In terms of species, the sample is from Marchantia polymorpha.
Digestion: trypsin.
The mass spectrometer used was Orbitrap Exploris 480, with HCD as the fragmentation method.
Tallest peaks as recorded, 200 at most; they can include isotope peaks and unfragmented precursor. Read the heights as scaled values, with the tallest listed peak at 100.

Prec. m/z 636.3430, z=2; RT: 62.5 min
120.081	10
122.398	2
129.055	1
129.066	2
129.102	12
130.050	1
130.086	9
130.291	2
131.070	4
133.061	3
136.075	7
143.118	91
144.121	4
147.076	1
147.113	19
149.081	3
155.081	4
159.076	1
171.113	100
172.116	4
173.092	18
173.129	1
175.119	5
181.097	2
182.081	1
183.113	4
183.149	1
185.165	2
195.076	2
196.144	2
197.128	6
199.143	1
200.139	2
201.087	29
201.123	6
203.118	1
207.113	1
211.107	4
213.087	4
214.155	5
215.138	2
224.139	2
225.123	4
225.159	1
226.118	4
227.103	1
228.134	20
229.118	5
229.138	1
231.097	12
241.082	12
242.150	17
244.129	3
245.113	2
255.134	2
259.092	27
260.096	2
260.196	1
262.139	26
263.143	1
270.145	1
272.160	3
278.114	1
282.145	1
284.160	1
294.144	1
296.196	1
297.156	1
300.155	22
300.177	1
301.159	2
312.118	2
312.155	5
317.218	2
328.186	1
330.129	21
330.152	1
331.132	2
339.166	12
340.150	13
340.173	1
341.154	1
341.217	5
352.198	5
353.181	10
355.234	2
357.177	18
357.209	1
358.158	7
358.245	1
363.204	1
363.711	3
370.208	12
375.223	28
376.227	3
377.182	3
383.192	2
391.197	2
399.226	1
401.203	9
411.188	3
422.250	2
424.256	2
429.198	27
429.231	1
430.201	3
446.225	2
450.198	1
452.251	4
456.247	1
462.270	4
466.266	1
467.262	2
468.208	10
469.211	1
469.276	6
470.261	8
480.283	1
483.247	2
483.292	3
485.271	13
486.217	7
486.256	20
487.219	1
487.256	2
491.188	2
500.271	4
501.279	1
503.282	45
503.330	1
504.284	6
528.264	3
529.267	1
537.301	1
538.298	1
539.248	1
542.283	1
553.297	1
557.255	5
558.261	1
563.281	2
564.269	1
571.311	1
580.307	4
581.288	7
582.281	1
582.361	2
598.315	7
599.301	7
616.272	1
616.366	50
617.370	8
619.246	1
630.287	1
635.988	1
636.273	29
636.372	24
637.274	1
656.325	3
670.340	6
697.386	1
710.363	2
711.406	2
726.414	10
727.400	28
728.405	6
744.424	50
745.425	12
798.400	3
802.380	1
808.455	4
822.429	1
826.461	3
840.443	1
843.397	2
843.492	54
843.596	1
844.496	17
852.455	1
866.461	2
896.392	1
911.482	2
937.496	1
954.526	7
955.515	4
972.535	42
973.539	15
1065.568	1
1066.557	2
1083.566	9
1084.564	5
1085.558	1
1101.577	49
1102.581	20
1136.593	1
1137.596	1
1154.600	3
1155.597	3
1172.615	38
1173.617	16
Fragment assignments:
147.11	y1 +K
262.14	y2 +D
375.22	y3 +L
503.28	y4 +Q
616.37	y5 +I
744.42	y6 +Q
843.49	y7 +V
422.25	y7 2+
972.54	y8 +E
1101.58	y9 +E
1172.62	y10 +A
171.11	b2 +VA
300.16	b3 +E
429.20	b4 +E
528.26	b5 +V
656.33	b6 +Q
129.10	y1-H2O
130.09	y1-NH3
244.13	y2-H2O
245.11	y2-NH3
357.21	y3-H2O
485.27	y4-H2O
486.26	y4-NH3
300.18	y5-NH3 2+
726.41	y6-H2O
727.40	y6-NH3
363.71	y6-H2O 2+
826.46	y7-NH3
954.53	y8-H2O
955.52	y8-NH3
1083.57	y9-H2O
542.28	y9-H2O 2+
1154.60	y10-H2O
282.15	b3-H2O
411.19	b4-H2O
143.12	a2
272.16	a3
401.20	a4
500.27	a5
173.09	int(AE-CO)
200.14	int(VQ-CO)
201.09	int(AE)
201.12	int(EV-CO)
211.11	int(EV-H2O)
214.16	int(QI-CO)
228.13	int(VQ)
229.12	int(EV)
231.10	int(EE-CO)
241.08	int(EE-H2O)
242.15	int(QI)
259.09	int(EE)
312.12	int(AEE-H2O)
330.13	int(AEE)
339.17	int(EVQ-H2O)
340.15	int(EEV-H2O)
341.22	int(VQI)
355.23	int(IQL)
357.18	int(EVQ)
358.16	int(EEV)
370.21	int(QIQ)
469.28	int(VQIQ)
470.26	int(EVQI)
483.29	int(QIQL)
486.22	int(EEVQ)
144.12	a2 isotope
172.12	b2 isotope
229.14	int(VQ) isotope
260.10	int(EE) isotope
263.14	y2 isotope
301.16	b3 isotope
331.13	int(AEE) isotope
340.17	int(EVQ-H2O) isotope
341.15	int(EEV-H2O) isotope
376.23	y3 isotope
430.20	b4 isotope
487.22	int(EEVQ) isotope
487.26	y4-NH3 isotope
501.28	a5 isotope
504.28	y4 isotope
529.27	b5 isotope
617.37	y5 isotope
728.41	y6-NH3 isotope
745.43	y6 isotope
844.50	y7 isotope
973.54	y8 isotope
1084.56	y9-H2O isotope
1085.56	y9-H2O 2nd isotope
1102.58	y9 isotope
1155.60	y10-H2O isotope
1173.62	y10 isotope
Candidates, best first:
#1 VAEEVQIQLDK: secure, 99%
Elemental formula: C55H94N14O20
Calculated mass: 1270.6769 Da
Mass error: -4.3 ppm
Explained intensity: 80%
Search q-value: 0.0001
Neutral mass: 1270.671 Da
Order taken from the database: none